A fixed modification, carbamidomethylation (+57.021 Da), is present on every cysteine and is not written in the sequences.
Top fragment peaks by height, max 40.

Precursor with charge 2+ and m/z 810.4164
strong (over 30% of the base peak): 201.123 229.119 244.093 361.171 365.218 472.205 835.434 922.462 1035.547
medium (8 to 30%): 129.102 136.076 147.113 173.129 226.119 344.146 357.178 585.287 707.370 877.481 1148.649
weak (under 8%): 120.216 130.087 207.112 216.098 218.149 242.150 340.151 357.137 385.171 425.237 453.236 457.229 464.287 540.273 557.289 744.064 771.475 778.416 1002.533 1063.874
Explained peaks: 922.462 y9, 1035.547 y10, 201.123 a2, 229.119 b2, 244.093 internal-DQ, 835.434 y8, 472.205 b4, 365.218 y3, 585.287 b5, 357.178 internal-LDQ, 344.146 b3, 147.113 y1, 129.102 y1-H2O, 707.370 y6, 464.287 y4, 557.289 a5, 218.149 y2, 778.416 y7, 130.087 y1-NH3, 242.150 internal-QL, 216.098 internal-SGA
Rank 1: DLDQLLSGANEVFAK
Match confidence: 99%
Elemental formula: C71H114N18O25 | Theoretical neutral mass: 1618.8203 Da | Cleavages seen: 12 of 14 | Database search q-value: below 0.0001 | Protein: Rad50/SbcC-type AAA domain-containing protein (NVIE_009080, A0A060HHU9) | Position in protein: 739-753 | Protein's organism: Nitrososphaera viennensis

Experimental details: Sampled organism(s): Nitrososphaera viennensis EN76. The digesting enzyme was trypsin. The data come from Q Exactive Plus. Note that fragments of known charge are reported as if singly charged.